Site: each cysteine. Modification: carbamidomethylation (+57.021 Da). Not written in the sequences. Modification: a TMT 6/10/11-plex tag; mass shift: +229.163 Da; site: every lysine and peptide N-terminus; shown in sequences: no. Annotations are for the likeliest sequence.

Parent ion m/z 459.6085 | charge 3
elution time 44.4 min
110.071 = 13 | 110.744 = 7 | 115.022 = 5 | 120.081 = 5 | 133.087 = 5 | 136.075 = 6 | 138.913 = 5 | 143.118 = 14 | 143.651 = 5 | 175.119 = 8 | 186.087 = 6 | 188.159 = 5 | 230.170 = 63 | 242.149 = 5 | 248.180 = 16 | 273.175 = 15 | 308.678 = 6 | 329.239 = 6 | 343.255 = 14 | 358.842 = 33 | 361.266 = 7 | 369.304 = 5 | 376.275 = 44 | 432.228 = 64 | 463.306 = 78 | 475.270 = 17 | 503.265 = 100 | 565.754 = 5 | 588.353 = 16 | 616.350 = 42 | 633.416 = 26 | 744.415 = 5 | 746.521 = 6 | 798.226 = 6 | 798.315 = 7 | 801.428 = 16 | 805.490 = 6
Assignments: {"y1 +K": 376.275, "y2 +S": 463.306, "y4 +GL": 633.416, "b2 +SD": 432.228, "b3 +A": 503.265, "b4 +L": 616.350, "b5 +Q": 744.415, "b6 +G": 801.428, "a3": 475.270, "a4": 588.353, "int(QG)": 186.087, "int(LQ)": 242.149, "intact tag": 230.170}
Interpretation: SDALQGLSK
Estimated confidence: 99%
Error: -2.9 ppm | Bond coverage: 7 of 8 | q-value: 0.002 | Precursor neutral mass: 1375.804 Da | Order taken from the database: S1-D2

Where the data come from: Protease used: trypsin.